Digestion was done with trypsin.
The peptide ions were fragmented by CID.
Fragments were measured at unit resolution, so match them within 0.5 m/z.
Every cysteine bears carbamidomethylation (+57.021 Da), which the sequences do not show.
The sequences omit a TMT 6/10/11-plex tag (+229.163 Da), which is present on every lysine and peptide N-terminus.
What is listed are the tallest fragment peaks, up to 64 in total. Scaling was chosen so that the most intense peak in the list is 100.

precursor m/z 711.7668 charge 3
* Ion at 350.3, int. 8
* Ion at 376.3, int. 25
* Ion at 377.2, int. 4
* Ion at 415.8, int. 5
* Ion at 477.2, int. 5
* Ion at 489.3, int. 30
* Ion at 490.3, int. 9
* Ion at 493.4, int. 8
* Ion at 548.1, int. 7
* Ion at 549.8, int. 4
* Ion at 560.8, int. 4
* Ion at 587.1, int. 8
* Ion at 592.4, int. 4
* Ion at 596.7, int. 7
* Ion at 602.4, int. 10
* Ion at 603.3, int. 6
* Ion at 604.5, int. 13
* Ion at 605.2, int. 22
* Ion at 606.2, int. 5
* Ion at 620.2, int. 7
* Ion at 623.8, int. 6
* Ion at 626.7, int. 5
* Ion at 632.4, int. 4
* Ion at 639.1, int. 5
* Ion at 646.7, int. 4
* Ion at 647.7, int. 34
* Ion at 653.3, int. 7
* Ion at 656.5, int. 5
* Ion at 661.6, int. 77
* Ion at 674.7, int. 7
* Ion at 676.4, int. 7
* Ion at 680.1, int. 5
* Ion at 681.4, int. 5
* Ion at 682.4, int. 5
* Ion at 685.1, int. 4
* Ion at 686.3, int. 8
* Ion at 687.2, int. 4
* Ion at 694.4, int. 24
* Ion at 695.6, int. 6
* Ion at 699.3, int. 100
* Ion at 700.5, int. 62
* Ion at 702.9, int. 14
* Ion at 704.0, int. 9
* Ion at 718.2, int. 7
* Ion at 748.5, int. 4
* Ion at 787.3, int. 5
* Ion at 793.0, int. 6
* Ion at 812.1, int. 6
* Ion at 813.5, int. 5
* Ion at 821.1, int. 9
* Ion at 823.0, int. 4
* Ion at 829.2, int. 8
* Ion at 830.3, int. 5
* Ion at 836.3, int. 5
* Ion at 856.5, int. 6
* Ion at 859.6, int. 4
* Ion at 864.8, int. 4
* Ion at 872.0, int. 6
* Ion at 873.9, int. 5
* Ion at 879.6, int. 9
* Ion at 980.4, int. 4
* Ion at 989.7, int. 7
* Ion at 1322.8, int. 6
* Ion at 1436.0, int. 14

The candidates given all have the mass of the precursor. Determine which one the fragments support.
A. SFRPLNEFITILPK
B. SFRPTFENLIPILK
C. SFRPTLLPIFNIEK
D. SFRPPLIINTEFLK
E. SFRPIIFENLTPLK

(B)
Matched fragment ions of the b and y series: 8 for A, 13 for B, 3 for C, 7 for D and 8 for E.

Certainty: secure
Fragment matches: y1 (376.3), y1 M+1 (377.2), y2 (489.3), y2 M+1 (490.3), a3 (592.4), y3 (602.4), b8²⁺ (605.2), b3 (620.2), b9²⁺ (661.6), y4-H2O (681.4), y4-NH3 (682.4), y4 (699.3), b12²⁺ (823.0), b13²⁺ (879.6)